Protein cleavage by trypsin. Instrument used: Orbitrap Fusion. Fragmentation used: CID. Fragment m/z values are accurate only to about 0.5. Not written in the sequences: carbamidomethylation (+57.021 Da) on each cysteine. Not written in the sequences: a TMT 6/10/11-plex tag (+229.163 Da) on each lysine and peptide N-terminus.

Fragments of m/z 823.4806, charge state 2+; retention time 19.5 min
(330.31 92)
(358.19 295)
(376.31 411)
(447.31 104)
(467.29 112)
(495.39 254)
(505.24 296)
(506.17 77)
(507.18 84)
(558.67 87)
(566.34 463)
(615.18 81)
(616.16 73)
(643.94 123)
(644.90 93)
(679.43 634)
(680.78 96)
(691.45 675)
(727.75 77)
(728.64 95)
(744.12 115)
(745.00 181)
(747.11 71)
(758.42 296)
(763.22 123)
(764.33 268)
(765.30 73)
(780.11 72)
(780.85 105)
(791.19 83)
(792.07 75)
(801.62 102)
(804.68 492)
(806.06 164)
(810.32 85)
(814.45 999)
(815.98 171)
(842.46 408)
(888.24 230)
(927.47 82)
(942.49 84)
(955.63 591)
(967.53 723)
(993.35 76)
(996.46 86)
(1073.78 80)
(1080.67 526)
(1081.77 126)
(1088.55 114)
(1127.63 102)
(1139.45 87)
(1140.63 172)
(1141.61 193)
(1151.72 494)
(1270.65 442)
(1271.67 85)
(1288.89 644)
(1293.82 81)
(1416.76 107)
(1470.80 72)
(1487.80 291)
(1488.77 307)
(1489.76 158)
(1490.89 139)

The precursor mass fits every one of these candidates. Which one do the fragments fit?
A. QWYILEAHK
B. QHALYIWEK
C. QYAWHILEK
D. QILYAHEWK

It's B: QHALYIWEK.

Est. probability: 0.99
What each peak is: 330.31 = a1 | 358.19 = b1 | 376.31 = y1 | 467.29 = a2 | 495.39 = b2 | 505.24 = y2 | 506.17 = y2 M+1 | 566.34 = b3 | 679.43 = b4 | 691.45 = y3 | 804.68 = y4 | 814.45 = parent-H2O++ | 842.46 = b5 | 955.63 = b6 | 967.53 = y5 | 1080.67 = y6 | 1081.77 = y6 M+1 | 1141.61 = b7 | 1151.72 = y7 | 1270.65 = b8 | 1271.67 = b8 M+1 | 1288.89 = y8